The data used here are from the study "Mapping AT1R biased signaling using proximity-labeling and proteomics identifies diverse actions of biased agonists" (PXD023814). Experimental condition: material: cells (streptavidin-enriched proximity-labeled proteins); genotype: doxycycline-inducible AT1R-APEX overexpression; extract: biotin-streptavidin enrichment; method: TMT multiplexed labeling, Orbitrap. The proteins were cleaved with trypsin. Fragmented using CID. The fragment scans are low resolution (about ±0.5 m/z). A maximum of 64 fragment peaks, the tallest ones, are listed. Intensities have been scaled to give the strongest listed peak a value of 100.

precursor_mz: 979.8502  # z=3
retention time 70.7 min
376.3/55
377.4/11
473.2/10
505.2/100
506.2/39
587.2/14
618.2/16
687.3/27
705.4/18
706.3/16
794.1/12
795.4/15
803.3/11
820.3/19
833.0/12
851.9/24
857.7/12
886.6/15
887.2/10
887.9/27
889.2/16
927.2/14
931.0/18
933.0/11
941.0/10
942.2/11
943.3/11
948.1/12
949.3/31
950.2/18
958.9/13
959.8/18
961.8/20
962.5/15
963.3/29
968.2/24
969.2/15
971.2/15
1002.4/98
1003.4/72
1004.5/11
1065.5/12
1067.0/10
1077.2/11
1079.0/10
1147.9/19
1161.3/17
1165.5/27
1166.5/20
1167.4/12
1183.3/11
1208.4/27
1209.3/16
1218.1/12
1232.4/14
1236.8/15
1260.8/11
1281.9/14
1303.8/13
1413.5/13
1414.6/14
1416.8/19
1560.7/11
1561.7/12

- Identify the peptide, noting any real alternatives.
  [+229.1629]-GSVTLSDLPGFLGDLASEEDSIEK[+229.1629]
Probability: 0.99

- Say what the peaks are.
  505.2 -> y_2 | 1002.4 -> b_8 | 1003.4 -> b_8+i | 376.3 -> y_1 | 506.2 -> y_2+i | 949.3 -> y_6 | 687.3 -> b_5 | 1165.5 -> y_8 | 851.9 -> b_15^2 | 1166.5 -> y_8+i | 1416.8 -> b_12 | 820.3 -> y_5 | 950.2 -> y_6+i | 705.4 -> y_4 | 618.2 -> y_3 | 889.2 -> b_7 | 1236.8 -> y_9 | 795.4 -> b_14^2 | 1281.9 -> b_23^2 | 1303.8 -> b_11 | 803.3 -> y_5-NH3 | 377.4 -> y_1+i | 887.2 -> b_16^2 | 473.2 -> b_3